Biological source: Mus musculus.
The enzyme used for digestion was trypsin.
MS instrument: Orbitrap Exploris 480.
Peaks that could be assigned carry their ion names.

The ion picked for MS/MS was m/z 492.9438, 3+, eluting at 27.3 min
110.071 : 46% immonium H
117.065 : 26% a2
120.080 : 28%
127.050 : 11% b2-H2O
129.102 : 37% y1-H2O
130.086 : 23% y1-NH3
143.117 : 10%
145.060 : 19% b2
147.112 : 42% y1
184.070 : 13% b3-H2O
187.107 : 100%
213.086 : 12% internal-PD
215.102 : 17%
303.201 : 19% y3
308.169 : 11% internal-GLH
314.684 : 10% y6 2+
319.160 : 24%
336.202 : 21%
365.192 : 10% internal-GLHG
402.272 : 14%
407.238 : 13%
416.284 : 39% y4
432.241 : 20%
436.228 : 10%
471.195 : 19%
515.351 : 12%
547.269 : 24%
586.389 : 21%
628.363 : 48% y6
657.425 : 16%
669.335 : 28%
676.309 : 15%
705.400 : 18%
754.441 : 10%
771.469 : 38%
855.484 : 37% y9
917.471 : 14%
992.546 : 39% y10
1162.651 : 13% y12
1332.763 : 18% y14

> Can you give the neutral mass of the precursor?
Result 1475.810 Da; calc: (m/z − 1.00728) × 3.

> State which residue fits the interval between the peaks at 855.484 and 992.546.
They sit 137.062 apart, and that matches histidine (H) (residue mass 137.059).

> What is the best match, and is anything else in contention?
1) GSGLGLHGAVPDIGVK | 0.99
Further peaks fit a co-eluting peptide: VVHAFDMEDLGDK/3 at m/z 492.57, with y3 319.160, b3 336.202, b4 407.238, y4 432.241, y5 547.269, b6 669.335, y6 676.309